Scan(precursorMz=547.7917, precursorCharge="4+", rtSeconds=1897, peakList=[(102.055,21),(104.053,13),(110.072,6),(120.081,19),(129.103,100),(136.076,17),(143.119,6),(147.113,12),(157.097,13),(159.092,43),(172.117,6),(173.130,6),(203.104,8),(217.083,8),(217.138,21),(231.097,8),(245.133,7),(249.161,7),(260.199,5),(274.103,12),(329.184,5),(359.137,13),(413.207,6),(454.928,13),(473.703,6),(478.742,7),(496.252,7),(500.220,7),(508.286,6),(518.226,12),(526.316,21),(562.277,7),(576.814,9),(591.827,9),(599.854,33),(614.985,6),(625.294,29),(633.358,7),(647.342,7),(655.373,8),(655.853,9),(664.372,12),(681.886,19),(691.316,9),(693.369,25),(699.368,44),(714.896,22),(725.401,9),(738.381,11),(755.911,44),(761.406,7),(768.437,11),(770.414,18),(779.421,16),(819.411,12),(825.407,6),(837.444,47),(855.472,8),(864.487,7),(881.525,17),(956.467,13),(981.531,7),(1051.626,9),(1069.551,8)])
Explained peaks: 102.055 is immonium E, 104.053 is immonium M, 110.072 is immonium H, 120.081 is immonium F, 129.103 is y1-H2O, 147.113 is y1, 217.138 is a2, 245.133 is b2, 260.199 is y2, 274.103 is internal-SEG, 500.220 is b5-H2O, 508.286 is y4-H2O, 518.226 is b5, 526.316 is y9++, 599.854 is y10++, 655.373 is y11-H2O++, 655.853 is y11-NH3++, 664.372 is y11++, 714.896 is y12++, 768.437 is y6, 770.414 is y13-H2O++, 779.421 is y13++, 855.472 is y15-H2O++, 864.487 is y15++, 881.525 is y7, 956.467 is b17-NH3++, 1051.626 is y9
Best match: MLSEGIETEFGILNKEHIK
Match probability: 0.99
Lower-ranked matches: -
Molecular formula: C97H158N24O31S
Theoretical neutral mass: 2187.1246 Da
Error: +6.0 ppm
Share of listed intensity explained: 47%
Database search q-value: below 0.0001
Source protein: Valine--tRNA ligase (valS, Q6LZP0)
Protein positions: 839-857
Organism: Methanococcus maripaludis

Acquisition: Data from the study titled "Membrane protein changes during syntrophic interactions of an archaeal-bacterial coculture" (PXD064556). Species listed for the study: Nitratidesulfovibrio vulgaris str. Hildenborough and Methanococcus maripaludis S2. Sample details: treatment: monoculture; material: whole cells; medium: CCMA medium, anaerobic, 37 °C; time: stationary phase. Digested with trypsin. Measured on Orbitrap Exploris 480 (HCD).